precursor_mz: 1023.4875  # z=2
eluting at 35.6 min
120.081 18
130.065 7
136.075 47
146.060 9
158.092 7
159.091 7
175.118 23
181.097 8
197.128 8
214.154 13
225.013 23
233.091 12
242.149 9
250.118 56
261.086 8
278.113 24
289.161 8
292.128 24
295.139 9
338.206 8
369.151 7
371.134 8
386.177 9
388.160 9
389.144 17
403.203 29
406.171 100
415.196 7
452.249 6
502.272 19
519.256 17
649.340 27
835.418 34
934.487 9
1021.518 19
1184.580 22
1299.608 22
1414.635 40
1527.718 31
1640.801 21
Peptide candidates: {"NYQLLDDYSVWFVNNR": "99%"}
Error: -1.9 ppm
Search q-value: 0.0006
From protein: Calcium binding protein (KsCSTR_19040, Q1Q2E2)
Protein positions: 124-139
Protein's organism: Kuenenia stuttgartiensis
Observed mass: 2044.960 Da
Fragment assignments:
175.12: y1+
289.16: y2+
403.20: y3+
502.27: y4+
649.34: y5+
835.42: y6+
934.49: y7+
1021.52: y8+
1184.58: y9+
1299.61: y10+
1414.64: y11+
1527.72: y12+
1640.80: y13+
278.11: b2+
406.17: b3+
519.26: b4+
158.09: y1-NH3+
386.18: y3-NH3+
261.09: b2-NH3+
388.16: b3-H2O+
389.14: b3-NH3+
250.12: a2+
214.15: int QL-CO
242.15: int QL
292.13: int YQ
120.08: imm. F
136.08: imm. Y
159.09: imm. W

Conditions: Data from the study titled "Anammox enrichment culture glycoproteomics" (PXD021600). The study covers Candidatus Kuenenia stuttgartensis and Candidatus Brocadia sapporoensis. The sample: material: enrichment culture biomass. Digestion of the proteins employed trypsin. Data were collected with HCD fragmentation on Q Exactive.